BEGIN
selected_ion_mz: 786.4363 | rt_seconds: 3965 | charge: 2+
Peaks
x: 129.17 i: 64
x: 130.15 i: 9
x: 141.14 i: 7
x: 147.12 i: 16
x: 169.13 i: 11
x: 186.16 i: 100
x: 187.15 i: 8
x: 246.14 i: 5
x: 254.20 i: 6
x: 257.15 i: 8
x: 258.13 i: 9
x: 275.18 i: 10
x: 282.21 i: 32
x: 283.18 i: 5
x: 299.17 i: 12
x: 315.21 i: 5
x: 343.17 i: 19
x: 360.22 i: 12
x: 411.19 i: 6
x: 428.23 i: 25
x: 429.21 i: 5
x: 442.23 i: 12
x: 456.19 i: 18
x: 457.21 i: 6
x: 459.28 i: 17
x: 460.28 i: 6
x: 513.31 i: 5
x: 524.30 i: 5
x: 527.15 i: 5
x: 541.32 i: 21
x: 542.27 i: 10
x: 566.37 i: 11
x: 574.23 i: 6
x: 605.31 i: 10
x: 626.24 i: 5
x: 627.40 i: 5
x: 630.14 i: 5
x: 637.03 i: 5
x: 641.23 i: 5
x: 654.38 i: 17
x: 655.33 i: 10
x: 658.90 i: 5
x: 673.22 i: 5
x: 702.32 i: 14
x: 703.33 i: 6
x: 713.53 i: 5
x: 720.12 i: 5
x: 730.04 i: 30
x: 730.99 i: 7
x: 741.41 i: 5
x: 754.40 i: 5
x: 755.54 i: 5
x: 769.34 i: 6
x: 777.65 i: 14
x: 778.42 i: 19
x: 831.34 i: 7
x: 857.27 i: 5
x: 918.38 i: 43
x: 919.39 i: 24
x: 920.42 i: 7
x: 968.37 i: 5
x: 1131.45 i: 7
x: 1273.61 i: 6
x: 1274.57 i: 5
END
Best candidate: IK(cam)ELISEGADVNVK
Match probability: 65%
Alternatives: (cam)-IKELISEGADVNVK (10%); something unlisted (25%)
Annotated peaks for the leading candidate: 129.17: y(1)-H2O+, 147.12: y(1)+, 246.14: y(2)+, 282.21: b(2)-NH3+, 299.17: b(2)+, 343.17: y(3)-NH3+, 360.22: y(3)+, 411.19: b(3)-NH3+, 428.23: b(3)+, 429.21: b(3)+ 13C, 442.23: y(4)-NH3+, 459.28: y(4)+, 460.28: y(4)+ 13C, 513.31: a(4)+, 524.30: b(4)-NH3+, 541.32: b(4)+, 542.27: b(4)+ 13C, 574.23: y(5)+, 654.38: b(5)+, 702.32: y(7)+, 703.33: y(7)+ 13C, 730.04: y(13)++, 741.41: b(6)+, 777.65: precursor-H2O++, 831.34: y(8)+, 918.38: y(9)+, 919.39: y(9)+ 13C, 1273.61: y(12)+, 1274.57: y(12)+ 13C

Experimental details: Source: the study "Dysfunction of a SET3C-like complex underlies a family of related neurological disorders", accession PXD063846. The sample was prepared from Mus musculus. Sample details: material: cells; treatment: bait: wild-type EGFP-ANKRD11. Proteins were cut into peptides with trypsin. MS/MS fragmentation: HCD. Fragment m/z values are accurate only to about 0.5.